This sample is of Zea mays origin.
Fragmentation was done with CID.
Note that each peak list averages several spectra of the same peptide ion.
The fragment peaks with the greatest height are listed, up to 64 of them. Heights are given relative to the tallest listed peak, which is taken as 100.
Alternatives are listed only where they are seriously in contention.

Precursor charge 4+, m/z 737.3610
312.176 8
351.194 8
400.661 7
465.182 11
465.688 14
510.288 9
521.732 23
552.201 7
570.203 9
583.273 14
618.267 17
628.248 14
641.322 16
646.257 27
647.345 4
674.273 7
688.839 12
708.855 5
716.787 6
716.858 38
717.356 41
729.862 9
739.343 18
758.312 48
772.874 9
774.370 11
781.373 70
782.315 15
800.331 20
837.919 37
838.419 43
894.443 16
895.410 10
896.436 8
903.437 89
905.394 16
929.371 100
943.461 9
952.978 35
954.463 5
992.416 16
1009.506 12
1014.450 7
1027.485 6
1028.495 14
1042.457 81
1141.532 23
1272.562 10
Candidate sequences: {"KGTDDEPGEIVMIEGPIHSSNVMLYSK": "strong"}
Elemental formula: C127H204N32O44S2
Peak assignments: 400.66 is b8^2, 465.18 is b9^2, 510.29 is y4, 521.73 is b10^2, 583.27 is y10^2, 618.27 is a6, 628.25 is b6-H2O, 641.32 is y5, 646.26 is b6, 716.86 is y13^2, 717.36 is y13^2 isotope, 772.87 is y14-NH3^2, 781.37 is y14^2, 782.32 is b8-H2O, 800.33 is b8, 837.92 is y15^2, 838.42 is y15^2 isotope, 894.44 is y16-H2O^2, 903.44 is y16^2, 929.37 is b9, 952.98 is y17^2, 1009.51 is y18^2, 1014.45 is a10, 1028.50 is y9, 1042.46 is b10, 1141.53 is b11, 1272.56 is b12